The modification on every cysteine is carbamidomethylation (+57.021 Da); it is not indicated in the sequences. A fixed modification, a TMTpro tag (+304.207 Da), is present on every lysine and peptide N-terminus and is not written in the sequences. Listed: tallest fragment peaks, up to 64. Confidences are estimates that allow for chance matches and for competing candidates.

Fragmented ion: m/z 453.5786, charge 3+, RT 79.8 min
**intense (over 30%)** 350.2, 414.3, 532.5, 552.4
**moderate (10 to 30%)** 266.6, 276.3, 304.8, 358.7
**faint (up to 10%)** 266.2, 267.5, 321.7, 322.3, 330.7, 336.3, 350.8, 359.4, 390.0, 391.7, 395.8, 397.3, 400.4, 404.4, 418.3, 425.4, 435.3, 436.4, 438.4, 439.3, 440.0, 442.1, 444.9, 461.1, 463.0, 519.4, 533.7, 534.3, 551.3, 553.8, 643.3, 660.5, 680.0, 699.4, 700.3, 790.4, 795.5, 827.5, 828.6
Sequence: SCFQPLFR (secure, 99%)
Chemical formula: C56[13C]7H96N14[15N]2O15S | Bond coverage: 4 of 7 | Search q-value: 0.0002 | Order not shown by the fragments: S1-C2, L6-R8
Fragment assignments:
266.6	y4++
350.2	b3++
404.4	y6++
414.3	b4++
435.3	y3
532.5	y4
552.4	b2
660.5	y5
699.4	b3
700.3	b3 isotope
827.5	b4
828.6	b4 isotope

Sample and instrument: Sample organism: Mus musculus. Half retinas extracted in methanol:acetonitrile:water, protein pellets resolubilized, reduced, alkylated, trypsin digested, C18 cleaned, TMTpro 16-plex labelled with pooled carrier; nanoLC 180 min on Orbitrap Eclipse with FAIMS, SPS MS3 real-time search, positive mode. Recorded for this sample: material: retina; mixed conditions: nine mouse strains at 4, 12 and 18 months, both sexes, plus pooled carrier channel. Digestion: trypsin. Run on Orbitrap Eclipse, fragmented with CID. Fragment masses are of low resolution, good to about 0.5 m/z.